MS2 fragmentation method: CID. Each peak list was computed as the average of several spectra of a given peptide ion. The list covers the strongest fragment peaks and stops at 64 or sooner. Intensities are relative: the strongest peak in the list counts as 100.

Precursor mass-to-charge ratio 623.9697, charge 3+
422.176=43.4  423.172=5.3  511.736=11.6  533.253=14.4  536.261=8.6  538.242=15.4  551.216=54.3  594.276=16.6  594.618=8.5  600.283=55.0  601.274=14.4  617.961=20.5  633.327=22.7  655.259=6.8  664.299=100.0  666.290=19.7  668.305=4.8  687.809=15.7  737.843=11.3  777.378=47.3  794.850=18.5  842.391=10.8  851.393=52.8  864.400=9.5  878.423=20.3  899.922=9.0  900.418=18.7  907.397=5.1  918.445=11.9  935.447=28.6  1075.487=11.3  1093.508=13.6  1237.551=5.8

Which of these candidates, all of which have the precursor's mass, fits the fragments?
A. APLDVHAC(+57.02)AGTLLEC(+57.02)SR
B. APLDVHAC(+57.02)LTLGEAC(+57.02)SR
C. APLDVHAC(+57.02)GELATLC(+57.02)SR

Answer: A

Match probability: 99%
Identified fragments: {"y3": 422.18, "y3 M+1": 423.17, "b11-18^2": 538.24, "y4": 551.22, "y16^3": 600.28, "prec-18^3": 617.96, "b6": 633.33, "y5": 664.30, "y12^2": 687.81, "y6": 777.38, "y14^2": 794.85, "y15-18^2": 842.39, "y15^2": 851.39, "b8": 864.40, "y7": 878.42, "y16^2": 899.92, "y16^2 M+1": 900.42, "prec^2": 935.45, "b11-18": 1075.49, "b11": 1093.51, "y11": 1237.55}